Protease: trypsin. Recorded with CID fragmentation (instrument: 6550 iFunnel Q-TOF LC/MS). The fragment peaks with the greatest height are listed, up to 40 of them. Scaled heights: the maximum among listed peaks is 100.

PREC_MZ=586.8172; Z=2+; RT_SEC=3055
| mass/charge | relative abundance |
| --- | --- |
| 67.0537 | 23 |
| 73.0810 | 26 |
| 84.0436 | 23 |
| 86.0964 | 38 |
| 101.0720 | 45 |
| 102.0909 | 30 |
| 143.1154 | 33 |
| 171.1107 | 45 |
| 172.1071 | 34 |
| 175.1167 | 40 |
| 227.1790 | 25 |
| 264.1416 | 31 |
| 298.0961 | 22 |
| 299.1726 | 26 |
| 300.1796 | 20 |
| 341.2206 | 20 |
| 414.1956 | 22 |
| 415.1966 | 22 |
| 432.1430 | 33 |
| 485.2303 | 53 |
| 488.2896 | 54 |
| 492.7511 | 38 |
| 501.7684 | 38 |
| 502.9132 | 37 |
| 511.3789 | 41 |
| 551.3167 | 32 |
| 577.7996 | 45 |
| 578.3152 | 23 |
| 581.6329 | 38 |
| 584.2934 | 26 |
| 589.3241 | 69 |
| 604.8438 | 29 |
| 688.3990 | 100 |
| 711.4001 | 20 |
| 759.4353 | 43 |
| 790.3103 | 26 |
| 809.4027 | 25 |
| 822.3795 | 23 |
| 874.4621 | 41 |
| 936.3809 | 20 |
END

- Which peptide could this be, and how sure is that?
  GLQDAVTAIER
Match probability: 0.99
Other candidates: none

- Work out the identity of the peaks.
  m/z 688.3990: y6
m/z 589.3241: y5
m/z 488.2896: y4
m/z 485.2303: b5
m/z 101.0720: imm Q
m/z 171.1107: b2
m/z 759.4353: y7
m/z 874.4621: y8
m/z 175.1167: y1
m/z 86.0964: imm L/I
m/z 501.7684: y9²⁺
m/z 492.7511: y9-H2O²⁺
m/z 143.1154: a2
m/z 299.1726: b3
m/z 584.2934: b6
m/z 84.0436: imm E-H2O
m/z 578.3152: parent-NH3²⁺
m/z 414.1956: b4

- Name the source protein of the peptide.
  Delta(3,5)-Delta(2,4)-dienoyl-CoA isomerase (L484_017491, W9QLC1, Morus notabilis), residues 99 to 109.